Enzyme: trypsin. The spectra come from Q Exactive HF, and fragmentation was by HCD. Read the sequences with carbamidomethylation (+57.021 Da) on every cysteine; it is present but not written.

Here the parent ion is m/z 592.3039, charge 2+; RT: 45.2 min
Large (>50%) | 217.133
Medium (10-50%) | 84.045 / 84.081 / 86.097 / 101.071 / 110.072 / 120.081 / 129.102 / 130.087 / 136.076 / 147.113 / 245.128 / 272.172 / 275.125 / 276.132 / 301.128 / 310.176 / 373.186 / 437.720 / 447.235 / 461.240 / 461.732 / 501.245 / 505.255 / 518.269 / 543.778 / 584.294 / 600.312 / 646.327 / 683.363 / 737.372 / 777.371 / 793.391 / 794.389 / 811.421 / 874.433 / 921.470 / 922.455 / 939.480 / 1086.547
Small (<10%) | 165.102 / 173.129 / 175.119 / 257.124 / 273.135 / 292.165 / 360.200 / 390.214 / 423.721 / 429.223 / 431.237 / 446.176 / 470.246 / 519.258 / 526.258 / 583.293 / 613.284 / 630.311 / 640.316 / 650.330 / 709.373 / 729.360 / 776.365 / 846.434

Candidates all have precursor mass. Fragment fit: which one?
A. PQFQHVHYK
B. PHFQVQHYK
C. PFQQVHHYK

The peptide is PFQQVHHYK (C). Tally of matched b and y ions: 13 for A, 9 for B and 17 for C.

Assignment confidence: 99%
Marked peaks: 147.113 (y(1)), 310.176 (y(2)), 447.235 (y(3)), 584.294 (y(4)), 683.363 (y(5)), 811.421 (y(6)), 939.480 (y(7)), 470.246 (y(7)++), 1086.547 (y(8)), 543.778 (y(8)++), 245.128 (b(2)), 373.186 (b(3)), 501.245 (b(4)), 600.312 (b(5)), 737.372 (b(6)), 874.433 (b(7)), 437.720 (b(7)++), 129.102 (y(1)-H2O), 130.087 (y(1)-NH3), 292.165 (y(2)-H2O), 429.223 (y(3)-H2O), 794.389 (y(6)-NH3), 922.455 (y(7)-NH3), 461.732 (y(7)-NH3++), 217.133 (a(2)), 846.434 (a(7)), 583.293 (precursor-H2O++), 257.124 (internal QQ), 273.135 (internal HY-CO), 275.125 (internal HH), 276.132 (internal FQ), 301.128 (internal HY), 84.045 (imm. Q-NH3), 84.081 (imm. K-NH3), 101.071 (imm. Q), 110.072 (imm. H), 120.081 (imm. F), 136.076 (imm. Y)